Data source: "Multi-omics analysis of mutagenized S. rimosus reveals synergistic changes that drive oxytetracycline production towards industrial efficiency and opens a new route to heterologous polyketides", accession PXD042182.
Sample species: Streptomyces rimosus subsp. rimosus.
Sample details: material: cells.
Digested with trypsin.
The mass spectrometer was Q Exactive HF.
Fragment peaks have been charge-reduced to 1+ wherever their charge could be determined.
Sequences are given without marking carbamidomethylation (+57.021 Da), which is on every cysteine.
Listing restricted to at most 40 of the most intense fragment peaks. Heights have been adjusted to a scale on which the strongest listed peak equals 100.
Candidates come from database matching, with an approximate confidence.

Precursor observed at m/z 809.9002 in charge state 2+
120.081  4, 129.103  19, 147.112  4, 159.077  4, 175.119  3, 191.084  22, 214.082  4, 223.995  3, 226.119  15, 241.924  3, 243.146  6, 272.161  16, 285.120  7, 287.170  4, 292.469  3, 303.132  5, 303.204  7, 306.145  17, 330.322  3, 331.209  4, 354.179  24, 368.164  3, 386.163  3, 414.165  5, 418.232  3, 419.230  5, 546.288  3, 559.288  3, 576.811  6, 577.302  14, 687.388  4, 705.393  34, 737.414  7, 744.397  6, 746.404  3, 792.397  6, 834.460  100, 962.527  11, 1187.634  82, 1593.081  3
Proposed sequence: GSSAEPQQPPATHGVR, probability 0.90
Modifications: none
Elemental formula: C67H107N23O24
Theoretical neutral mass: 1617.7859 Da
Precursor error: -0.1 ppm
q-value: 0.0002
From protein: Sensory transduction protein regX3 (regX2, A0ABY3Z6H5)
Assignments:
120.081  4 unknown, 129.103  19 unknown, 147.112  4 unknown, 159.077  4 internal SA, 175.119  3 y1, 191.084  22 unknown, 214.082  4 b3-H2O, 223.995  3 unknown, 226.119  15 internal PQ, 241.924  3 unknown, 243.146  6 unknown, 272.161  16 unknown, 285.120  7 b4-H2O, 287.170  4 unknown, 292.469  3 unknown, 303.132  5 b4, 303.204  7 unknown, 306.145  17 unknown, 330.322  3 unknown, 331.209  4 y3, 354.179  24 internal PQQ, 368.164  3 unknown, 386.163  3 unknown, 414.165  5 b5-H2O, 418.232  3 unknown, 419.230  5 unknown, 546.288  3 unknown, 559.288  3 unknown, 576.811  6 unknown, 577.302  14 unknown, 687.388  4 unknown, 705.393  34 unknown, 737.414  7 y7, 744.397  6 unknown, 746.404  3 unknown, 792.397  6 unknown, 834.460  100 y8, 962.527  11 y9, 1187.634  82 y11, 1593.081  3 unknown